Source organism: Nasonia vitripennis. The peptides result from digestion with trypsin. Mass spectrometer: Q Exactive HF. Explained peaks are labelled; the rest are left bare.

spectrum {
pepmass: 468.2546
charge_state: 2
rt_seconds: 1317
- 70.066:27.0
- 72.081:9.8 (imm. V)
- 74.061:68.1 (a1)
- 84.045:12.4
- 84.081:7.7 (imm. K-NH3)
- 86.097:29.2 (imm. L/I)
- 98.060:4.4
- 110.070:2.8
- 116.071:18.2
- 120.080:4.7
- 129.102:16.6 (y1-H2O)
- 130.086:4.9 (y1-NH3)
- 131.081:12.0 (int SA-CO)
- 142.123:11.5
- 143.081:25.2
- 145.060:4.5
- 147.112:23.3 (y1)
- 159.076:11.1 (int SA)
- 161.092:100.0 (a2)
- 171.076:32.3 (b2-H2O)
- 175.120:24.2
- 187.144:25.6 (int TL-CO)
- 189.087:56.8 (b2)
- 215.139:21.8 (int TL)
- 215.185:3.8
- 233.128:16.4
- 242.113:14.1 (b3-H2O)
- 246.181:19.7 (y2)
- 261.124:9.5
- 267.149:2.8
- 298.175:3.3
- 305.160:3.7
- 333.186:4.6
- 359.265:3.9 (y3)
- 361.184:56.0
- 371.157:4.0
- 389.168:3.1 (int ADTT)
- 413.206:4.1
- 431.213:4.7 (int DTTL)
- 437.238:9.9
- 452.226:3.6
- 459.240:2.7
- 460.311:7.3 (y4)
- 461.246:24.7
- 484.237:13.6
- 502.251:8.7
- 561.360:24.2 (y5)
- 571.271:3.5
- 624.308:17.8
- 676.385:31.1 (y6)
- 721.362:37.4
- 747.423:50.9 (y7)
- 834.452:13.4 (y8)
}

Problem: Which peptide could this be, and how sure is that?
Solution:
  TSADTTLVK | 99%

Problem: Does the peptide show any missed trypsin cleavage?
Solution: None.

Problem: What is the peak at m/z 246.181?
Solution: m/z 246.181 represents y2, namely the last 2 residues (VK), charge 1+.

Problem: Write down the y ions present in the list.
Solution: y1, y2, y3, y4, y5, y6, y7 and y8.